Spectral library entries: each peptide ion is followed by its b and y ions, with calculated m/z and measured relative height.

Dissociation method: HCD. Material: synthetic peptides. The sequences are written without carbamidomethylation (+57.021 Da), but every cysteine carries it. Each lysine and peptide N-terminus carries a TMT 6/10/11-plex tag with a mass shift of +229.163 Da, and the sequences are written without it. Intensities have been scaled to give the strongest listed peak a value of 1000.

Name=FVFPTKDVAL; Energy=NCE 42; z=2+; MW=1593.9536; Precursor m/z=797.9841
m/z, RA, ion
377.239, 1000, b(1)
476.307, 630, b(2)
589.871, 20, b(6)^2
623.375, 330, b(3)
647.384, 370, b(7)^2
696.918, 40, b(8)^2
720.428, 10, b(4)
732.437, 20, b(9)^2
774.492, 70, y(5)
821.476, 30, b(5)
875.540, 30, y(6)
972.593, 200, y(7)
1119.661, 90, y(8)
1218.729, 20, y(9)

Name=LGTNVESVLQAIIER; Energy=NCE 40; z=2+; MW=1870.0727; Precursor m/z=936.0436
m/z, RA, ion
175.119, 1000, y(1)
304.162, 130, y(2)
343.254, 550, b(1)
400.276, 340, b(2)
417.246, 160, y(3)
501.323, 250, b(3)
530.330, 130, y(4)
601.367, 180, y(5)
615.366, 780, b(4)
714.435, 400, b(5)
729.425, 120, y(6)
842.509, 210, y(7)
843.477, 490, b(6)
930.509, 650, b(7)
941.578, 120, y(8)
1028.610, 430, y(9)
1029.578, 600, b(8)
1142.662, 270, b(9)
1157.652, 250, y(10)
1256.721, 130, y(11)
1270.720, 140, b(10)
1341.758, 90, b(11)
1370.764, 130, y(12)
1454.842, 30, b(12)
1471.812, 70, y(13)
1528.833, 290, y(14)

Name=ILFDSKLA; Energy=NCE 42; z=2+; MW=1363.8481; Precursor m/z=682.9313
m/z, RA, ion
343.254, 1000, b(1)
456.338, 490, b(2)
560.397, 120, y(3)
581.865, 120, b(6)^2
603.407, 150, b(3)
638.407, 40, b(7)^2
647.429, 580, y(4)
718.434, 450, b(4)
762.456, 120, y(5)
805.466, 80, b(5)
909.524, 140, y(6)
1022.608, 170, y(7)

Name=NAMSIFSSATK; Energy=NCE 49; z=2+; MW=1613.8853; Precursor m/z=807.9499
m/z, RA, ion
344.213, 1000, b(1)
376.276, 290, y(1)
415.250, 810, b(2)
477.323, 170, y(2)
546.291, 490, b(3)
548.361, 70, y(3)
633.323, 520, b(4)
635.393, 60, y(4)
722.425, 60, y(5)
746.407, 120, b(5)
869.493, 50, y(6)
893.475, 40, b(6)
980.507, 30, b(7)
982.577, 10, y(7)
1069.609, 10, y(8)

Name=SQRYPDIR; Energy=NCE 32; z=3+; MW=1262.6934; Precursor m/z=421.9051
m/z, RA, ion
175.119, 180, y(1)
250.645, 30, y(4)^2
288.203, 1000, y(2)
301.185, 120, b(3)^2
317.202, 40, b(1)
382.716, 30, b(4)^2
403.230, 20, y(3)
431.243, 10, b(5)^2
445.261, 50, b(2)
488.756, 750, b(6)^2
500.283, 80, y(4)
545.298, 20, b(7)^2
663.346, 30, y(5)

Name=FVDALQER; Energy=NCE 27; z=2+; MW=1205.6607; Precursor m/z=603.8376
m/z, RA, ion
175.119, 710, y(1)
304.162, 50, y(2)
377.239, 270, b(1)
432.220, 20, y(3)
476.307, 110, b(2)
545.304, 30, y(4)
591.334, 900, b(3)
616.341, 1000, y(5)
662.371, 150, b(4)
731.368, 80, y(6)
775.455, 140, b(5)
830.437, 100, y(7)
903.514, 90, b(6)
1032.556, 170, b(7)